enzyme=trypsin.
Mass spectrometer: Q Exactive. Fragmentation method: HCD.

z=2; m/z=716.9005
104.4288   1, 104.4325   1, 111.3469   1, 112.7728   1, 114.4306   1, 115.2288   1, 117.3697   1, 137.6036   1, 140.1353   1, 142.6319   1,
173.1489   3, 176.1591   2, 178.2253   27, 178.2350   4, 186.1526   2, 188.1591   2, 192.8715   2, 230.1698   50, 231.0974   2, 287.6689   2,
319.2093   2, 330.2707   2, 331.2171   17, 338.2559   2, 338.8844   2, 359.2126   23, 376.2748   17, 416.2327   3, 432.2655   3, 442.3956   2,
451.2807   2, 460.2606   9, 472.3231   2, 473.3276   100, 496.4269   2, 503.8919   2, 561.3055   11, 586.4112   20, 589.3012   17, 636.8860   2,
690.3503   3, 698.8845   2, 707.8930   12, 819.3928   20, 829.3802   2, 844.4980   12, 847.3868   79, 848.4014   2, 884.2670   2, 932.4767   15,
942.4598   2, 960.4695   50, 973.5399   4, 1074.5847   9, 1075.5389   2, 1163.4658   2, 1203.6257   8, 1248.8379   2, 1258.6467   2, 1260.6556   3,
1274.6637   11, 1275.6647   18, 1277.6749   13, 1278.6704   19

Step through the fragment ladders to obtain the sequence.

The precursor ion at m/z 716.9005 carries charge 2+, so its neutral mass is 1431.786 Da.

The y-ion series, read from the C-terminus, with a start of 19.018 (water plus a proton):
y1 376.2748: +357.2570 = K(+229.16)
y2 473.3276: +97.0528 = P
y3 586.4112: +113.0836 = L/I
y5 844.4980: +258.0868 = perhaps E + E
y6 973.5399: +129.0419 = E
y7 1074.5847: +101.0448 = T
Last y ion to whole peptide (MH+): 358.21 = E with the terminal +229.16

b-ion ladder, read starting at the N-terminus, from a single proton (1.007):
b1 359.2126: +358.2053 = E with the terminal +229.16
b2 460.2606: +101.0480 = T
b3 589.3012: +129.0406 = E
b5 847.3868: +258.0856 = perhaps E + E
b6 960.4695: +113.0827 = L/I
Mass difference, last b ion to MH+ minus H2O: 454.31 = maybe K(+229.16) + P; order not shown

Partial sequence: (tmt)-ETE(258.0856 Da)LPK(tmt). L is written for L/I.

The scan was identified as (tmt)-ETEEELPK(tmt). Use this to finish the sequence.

The gap of 258.0856 is EE, calculated 258.085.
Whole peptide: calculated 1431.786 Da, measured 1431.786.

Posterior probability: 99%
Annotation:
ion	m/z
intact tag	230.17
TE internal	231.10
a(1)	331.22
b(1)	359.21
y(1)	376.27
a(2)	432.27
b(2)	460.26
y(2)	473.33
a(3)	561.31
y(3)	586.41
b(3)	589.30
precursor-H2O++	707.89
a(5)	819.39
b(5)-H2O	829.38
y(5)	844.50
b(5)	847.39
a(6)	932.48
b(6)-H2O	942.46
b(6)	960.47
y(6)	973.54
y(7)	1074.58